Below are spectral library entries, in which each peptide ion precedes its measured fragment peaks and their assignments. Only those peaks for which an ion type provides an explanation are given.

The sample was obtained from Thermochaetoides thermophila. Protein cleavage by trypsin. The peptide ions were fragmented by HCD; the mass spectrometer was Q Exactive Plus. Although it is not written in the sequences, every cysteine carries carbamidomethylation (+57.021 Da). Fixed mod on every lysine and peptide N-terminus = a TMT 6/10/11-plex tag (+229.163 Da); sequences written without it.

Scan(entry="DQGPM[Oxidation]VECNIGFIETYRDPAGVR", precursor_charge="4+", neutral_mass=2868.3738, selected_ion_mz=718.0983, mass=np.array([120.080, 136.075, 175.119, 230.169, 473.253, 499.297, 530.276, 712.373, 740.876, 774.364, 797.419, 854.445, 854.945, 873.430, 934.455, 990.472, 998.972, 1002.477, 1048.518]), abundance=np.array([23, 12, 19, 46, 12, 100, 78, 13, 86, 64, 12, 16, 27, 19, 45, 13, 22, 16, 16]), ann=["immonium F", "immonium Y", "y1", "whole tag", "b2", "y5", "b3", "y12^2+", "y13^2+", "b5", "y14^2+", "y15^2+", "y15^2+ 13C", "b6", "y16^2+", "y17-17^2+", "y17^2+", "b7", "y18^2+"])
Confidence: secure, 99%

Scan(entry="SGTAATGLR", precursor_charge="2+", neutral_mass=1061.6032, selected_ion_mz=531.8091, mass=np.array([112.087, 143.118, 158.092, 171.113, 175.119, 230.170, 271.176, 288.203, 317.201, 328.198, 345.224, 374.223, 429.244, 446.270, 475.271, 517.309, 522.805, 546.307, 588.346, 617.345, 689.396, 718.393, 746.417, 757.404, 775.415, 860.509, 888.502]), abundance=np.array([8, 7, 27, 5, 100, 58, 18, 23, 18, 19, 6, 8, 13, 6, 14, 10, 57, 36, 11, 48, 7, 29, 25, 10, 75, 11, 23]), ann=["immonium R-17", "internal GL-28", "y1-17", "internal GL", "y1", "whole tag", "y2-17", "y2", "b1", "y3-17", "y3", "b2", "y4-17", "y4", "b3", "y5", "prec-18^2+", "b4", "y6", "b5", "y7", "b6", "y8", "b7-18", "b7", "a8", "b8"])
Confidence: secure, 99%

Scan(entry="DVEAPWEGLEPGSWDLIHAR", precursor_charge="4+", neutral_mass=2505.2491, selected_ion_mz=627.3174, mass=np.array([102.055, 143.117, 155.081, 159.091, 171.112, 175.119, 187.071, 230.169, 242.113, 243.133, 246.155, 256.144, 282.144, 284.138, 300.154, 345.196, 366.187, 373.149, 383.214, 413.181, 416.270, 429.197, 444.264, 470.203, 496.298, 499.263, 527.774, 543.218, 545.313, 555.292, 567.295, 573.307, 576.300, 609.382, 616.349, 631.816, 644.344, 712.329, 724.409, 741.394, 899.479, 910.487, 927.470, 997.520, 1054.541, 1113.539, 1151.593, 1280.636]), abundance=np.array([4, 7, 4, 9, 6, 4, 4, 2, 5, 2, 7, 7, 2, 12, 4, 3, 2, 2, 16, 7, 2, 2, 7, 3, 11, 2, 4, 6, 5, 2, 3, 44, 40, 15, 9, 7, 100, 4, 20, 5, 4, 11, 13, 7, 15, 7, 35, 3]), ann=["immonium E", "internal GL-28", "internal PG", "immonium W", "internal GL", "y1", "internal EG", "whole tag", "internal PGS", "internal LE", "y2", "internal PW-28", "internal VEA-18", "internal PW", "internal VEA", "b1", "y3-17", "internal WEG", "y3", "internal PWE", "a2", "internal EGLE", "b2", "internal PWEG", "y4", "y8^2+", "y9^2+", "internal PGSWD", "a3", "b3-18", "y10-18^2+", "b3", "y10^2+", "y5", "a4", "y11-18^2+", "b4", "internal PWEGLE", "y6", "b5", "a6", "y7", "b6", "y8", "y9", "b8", "y10", "y11"])
Confidence: secure, 99%

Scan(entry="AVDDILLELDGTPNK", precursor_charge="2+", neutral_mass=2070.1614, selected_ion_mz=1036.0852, mass=np.array([230.170, 273.212, 301.206, 372.279, 376.274, 400.274, 490.319, 515.301, 587.370, 630.328, 688.416, 715.414, 727.431, 743.412, 745.439, 828.501, 856.496, 860.466, 969.581, 973.549, 1027.083, 1027.582, 1084.587, 1098.622, 1102.592, 1211.706, 1215.676, 1326.733, 1328.760, 1383.762, 1441.846, 1456.805, 1466.791, 1484.800, 1556.870]), abundance=np.array([47, 9, 23, 7, 22, 14, 4, 43, 100, 96, 7, 4, 5, 51, 72, 6, 56, 23, 32, 24, 17, 25, 5, 36, 21, 11, 21, 31, 15, 5, 11, 3, 4, 11, 6]), ann=["whole tag", "a1", "b1", "a2", "y1", "b2", "y2", "b3", "y3", "b4", "y4", "a5", "y5-18", "b5", "y5", "a6", "b6", "y6", "b7", "y7", "prec-18^2+", "prec-17^2+", "y8-18", "b8", "y8", "b9", "y9", "b10", "y10", "b11", "y11", "a12", "b12-18", "b12", "y12"])
Confidence: secure, 99%

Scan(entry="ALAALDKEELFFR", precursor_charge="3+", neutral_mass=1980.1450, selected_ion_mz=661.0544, mass=np.array([112.087, 120.080, 158.092, 175.119, 230.170, 273.212, 301.206, 305.160, 322.186, 386.296, 414.290, 452.228, 457.334, 469.254, 485.328, 556.364, 571.370, 582.339, 599.344, 635.891, 655.051, 656.853, 669.451, 700.412, 711.382, 713.396, 748.919, 756.954, 784.473, 830.490, 840.420, 840.980, 904.015]), abundance=np.array([4, 31, 7, 46, 52, 11, 31, 19, 7, 5, 21, 9, 4, 7, 22, 27, 10, 24, 100, 27, 11, 10, 10, 81, 18, 11, 16, 68, 45, 53, 7, 37, 26]), ann=["immonium R-17", "immonium F", "y1-17", "y1", "whole tag", "a1", "b1", "y2-17", "y2", "a2", "b2", "y3-17", "a3", "y3", "b3", "b4", "b7^2+", "y4", "y7^2+", "b8^2+", "prec-18^3+", "y8^2+", "b5", "b9^2+", "y5", "y9^2+", "y10^2+", "b10^2+", "b6", "b11^2+", "y6", "y12^2+", "b12^2+"])
Confidence: secure, 99%